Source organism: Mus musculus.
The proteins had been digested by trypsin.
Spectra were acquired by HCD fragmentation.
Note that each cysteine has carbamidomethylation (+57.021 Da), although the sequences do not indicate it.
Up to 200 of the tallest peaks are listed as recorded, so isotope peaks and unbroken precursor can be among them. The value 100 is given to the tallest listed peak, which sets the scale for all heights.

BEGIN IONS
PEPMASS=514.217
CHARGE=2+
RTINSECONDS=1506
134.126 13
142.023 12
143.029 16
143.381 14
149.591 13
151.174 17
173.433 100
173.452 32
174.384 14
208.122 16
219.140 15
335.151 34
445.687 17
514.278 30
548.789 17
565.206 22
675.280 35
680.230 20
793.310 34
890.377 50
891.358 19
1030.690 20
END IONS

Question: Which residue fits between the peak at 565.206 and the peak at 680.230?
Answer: It works out to 115.024, which fits aspartate (D) (residue mass 115.027).

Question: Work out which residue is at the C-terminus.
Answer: R (arginine).

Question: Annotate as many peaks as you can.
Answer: y2+ 335.151, y7++ 445.687, y4+ 565.206, b6-H2O+ 675.280, y5+ 680.230, y6+ 793.310, y7+ 890.377

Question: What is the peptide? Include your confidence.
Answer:
* HPIDDDCR (confidence 0.99)

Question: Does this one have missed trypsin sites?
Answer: There are none.